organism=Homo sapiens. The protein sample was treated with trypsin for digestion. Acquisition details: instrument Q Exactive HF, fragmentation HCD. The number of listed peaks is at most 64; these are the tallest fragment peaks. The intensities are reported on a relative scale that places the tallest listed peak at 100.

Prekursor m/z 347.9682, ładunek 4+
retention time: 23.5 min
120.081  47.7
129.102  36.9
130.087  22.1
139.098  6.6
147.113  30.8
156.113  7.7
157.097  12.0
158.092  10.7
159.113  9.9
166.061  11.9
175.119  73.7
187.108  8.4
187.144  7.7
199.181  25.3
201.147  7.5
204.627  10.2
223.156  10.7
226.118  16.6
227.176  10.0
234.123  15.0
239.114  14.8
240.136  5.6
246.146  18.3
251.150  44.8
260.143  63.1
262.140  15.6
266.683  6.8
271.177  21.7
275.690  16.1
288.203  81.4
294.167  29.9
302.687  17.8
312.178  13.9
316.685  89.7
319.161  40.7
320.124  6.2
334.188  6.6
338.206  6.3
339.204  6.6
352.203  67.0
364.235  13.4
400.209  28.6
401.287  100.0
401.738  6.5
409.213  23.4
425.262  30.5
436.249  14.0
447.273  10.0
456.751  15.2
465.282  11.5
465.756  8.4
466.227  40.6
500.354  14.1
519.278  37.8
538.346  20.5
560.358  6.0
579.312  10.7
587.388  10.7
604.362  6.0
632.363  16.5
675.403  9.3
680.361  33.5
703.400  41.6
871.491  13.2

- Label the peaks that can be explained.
  y1-NH3 158.09
y1 175.12
b3-H2O²⁺ 187.11
internal-IL-CO 199.18
y3²⁺ 201.15
internal-PQ 226.12
internal-IL 227.18
b4²⁺ 260.14
y2-NH3 271.18
y2 288.20
b2 294.17
b5²⁺ 316.69
internal-PQL 339.20
b6²⁺ 352.20
y3 401.29
b7²⁺ 401.74
b8-H2O²⁺ 436.25
y4 500.35
b4 519.28
y5 587.39
b5 632.36
a6 675.40
b6 703.40
b8-H2O 871.49

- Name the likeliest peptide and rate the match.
  RHPQLAVSVILR
Confidence in the match: 99%